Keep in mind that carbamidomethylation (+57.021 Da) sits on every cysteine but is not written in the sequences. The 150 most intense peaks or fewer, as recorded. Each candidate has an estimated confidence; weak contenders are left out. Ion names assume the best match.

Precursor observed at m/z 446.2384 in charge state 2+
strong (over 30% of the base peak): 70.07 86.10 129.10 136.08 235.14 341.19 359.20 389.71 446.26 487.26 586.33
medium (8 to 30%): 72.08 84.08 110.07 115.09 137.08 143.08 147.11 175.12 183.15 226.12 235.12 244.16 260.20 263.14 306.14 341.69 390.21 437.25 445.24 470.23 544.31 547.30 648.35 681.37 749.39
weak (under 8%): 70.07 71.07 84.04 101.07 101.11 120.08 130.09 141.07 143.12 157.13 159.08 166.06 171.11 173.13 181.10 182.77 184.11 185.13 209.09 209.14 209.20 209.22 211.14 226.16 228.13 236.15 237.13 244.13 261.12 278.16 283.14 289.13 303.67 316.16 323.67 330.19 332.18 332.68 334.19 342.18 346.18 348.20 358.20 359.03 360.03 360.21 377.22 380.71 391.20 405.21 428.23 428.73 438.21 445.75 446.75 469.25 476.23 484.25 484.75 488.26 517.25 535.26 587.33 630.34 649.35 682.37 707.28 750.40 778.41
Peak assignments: 175.12 is y1 +R, 359.20 is y3 +PS, 487.26 is y4 +Q, 586.33 is y5 +V, 749.39 is y6 +Y, 143.08 is b2 +AA, 306.14 is b3 +Y, 405.21 is b4 +V, 342.18 is y3-NH3, 469.25 is y4-H2O, 470.23 is y4-NH3, 115.09 is a2, 377.22 is a4, 226.12 is internal QP, 228.13 is internal VQ, 235.14 is internal YV-CO, 263.14 is internal YV, 70.07 is imm P, 72.08 is imm V, 84.04 is imm Q-NH3, 101.07 is imm Q, 136.08 is imm Y, 71.07 is imm P iso1, 137.08 is imm Y iso1, 236.15 is internal YV-CO iso1, 360.21 is y3 iso1, 488.26 is y4 iso1, 587.33 is y5 iso1, 750.40 is y6 iso1
Best hit: AAYVQPSR [firm, 99%]
Chemical formula: C39H62N12O12
Theoretical neutral mass: 890.4610 Da
Intensity explained: 42%
Cleavages seen: 5 of 7
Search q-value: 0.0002
Precursor neutral mass: 890.462 Da
Order not fixed by the main ion series: P6-S7
Another precursor seems to contribute: IPHVSNPK [z=2] - 147.11 is y1, 211.14 is b2, 244.16 is y2, 348.20 is b3, 445.24 is y4, 544.31 is y5, 648.35 is b6, 681.37 is y6

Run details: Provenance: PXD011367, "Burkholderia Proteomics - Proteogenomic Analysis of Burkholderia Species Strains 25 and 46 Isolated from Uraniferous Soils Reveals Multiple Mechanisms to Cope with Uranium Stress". Source species: Burkholderia sp. H5.7(2011). Protease: trypsin. Recorded on Q Exactive.